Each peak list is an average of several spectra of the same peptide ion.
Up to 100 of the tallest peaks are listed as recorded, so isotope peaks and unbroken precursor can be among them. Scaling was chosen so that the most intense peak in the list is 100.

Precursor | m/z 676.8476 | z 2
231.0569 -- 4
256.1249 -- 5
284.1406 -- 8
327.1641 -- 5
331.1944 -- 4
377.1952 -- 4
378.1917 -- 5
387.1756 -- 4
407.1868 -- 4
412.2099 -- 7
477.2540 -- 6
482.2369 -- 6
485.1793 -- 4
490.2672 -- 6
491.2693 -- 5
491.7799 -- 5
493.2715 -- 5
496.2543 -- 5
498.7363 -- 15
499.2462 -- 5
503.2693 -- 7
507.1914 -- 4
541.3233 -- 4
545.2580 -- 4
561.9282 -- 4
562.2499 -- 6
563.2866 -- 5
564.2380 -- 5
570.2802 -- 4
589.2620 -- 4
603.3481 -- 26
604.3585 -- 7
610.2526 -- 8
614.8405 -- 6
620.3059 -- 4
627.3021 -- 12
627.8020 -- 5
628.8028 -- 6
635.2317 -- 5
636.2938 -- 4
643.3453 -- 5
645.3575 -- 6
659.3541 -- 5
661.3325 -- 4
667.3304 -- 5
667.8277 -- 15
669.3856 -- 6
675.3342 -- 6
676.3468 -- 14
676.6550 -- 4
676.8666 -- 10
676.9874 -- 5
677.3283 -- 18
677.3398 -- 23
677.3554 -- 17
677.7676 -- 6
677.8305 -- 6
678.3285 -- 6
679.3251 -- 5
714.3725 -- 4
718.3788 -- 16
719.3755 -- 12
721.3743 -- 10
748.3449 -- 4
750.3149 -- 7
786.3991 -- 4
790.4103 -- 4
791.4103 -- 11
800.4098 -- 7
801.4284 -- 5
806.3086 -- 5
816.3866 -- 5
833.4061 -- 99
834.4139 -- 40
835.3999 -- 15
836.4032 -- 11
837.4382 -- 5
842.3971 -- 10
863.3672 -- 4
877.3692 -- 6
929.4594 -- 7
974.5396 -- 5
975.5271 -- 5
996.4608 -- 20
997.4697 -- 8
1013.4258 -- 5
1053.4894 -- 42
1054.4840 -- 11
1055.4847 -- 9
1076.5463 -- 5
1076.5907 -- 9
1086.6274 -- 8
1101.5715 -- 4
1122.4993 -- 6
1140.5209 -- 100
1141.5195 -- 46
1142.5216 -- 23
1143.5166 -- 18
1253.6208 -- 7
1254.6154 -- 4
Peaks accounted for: 377.1952 y3 | 490.2672 y4 | 603.3481 y5 | 718.3788 y6 | 833.4061 y7 | 996.4608 y8 | 498.7363 y8++ | 1053.4894 y9 | 1140.5209 y10 | 1253.6208 y11 | 627.3021 y11++ | 750.3149 b7 | 816.3866 y7-NH3 | 1122.4993 y10-H2O | 562.2499 y10-NH3++ | 667.8277 p-H2O++ | 231.0569 internal N[+0.9840]D | 499.2462 y8++ M+1 | 604.3585 y5 M+1 | 627.8020 y11++ M+1 | 719.3755 y6 M+1 | 834.4139 y7 M+1 | 997.4697 y8 M+1 | 1054.4840 y9 M+1 | 1055.4847 y9 M+2 | 1141.5195 y10 M+1 | 1142.5216 y10 M+2 | 1143.5166 y10 M+3 | 1254.6154 y11 M+1
ID: VLSGYN[+0.9840]DIIMAR (prob. 99%)
Molecular formula: C59H97N15O19S; Calculated mass: 1351.6806 Da; Intensity explained: 56%; Bonds covered: 9 of 11; Order taken from the database: M10-R12

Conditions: The sample was taken from Zea mays. Note that fragmentation was by CID.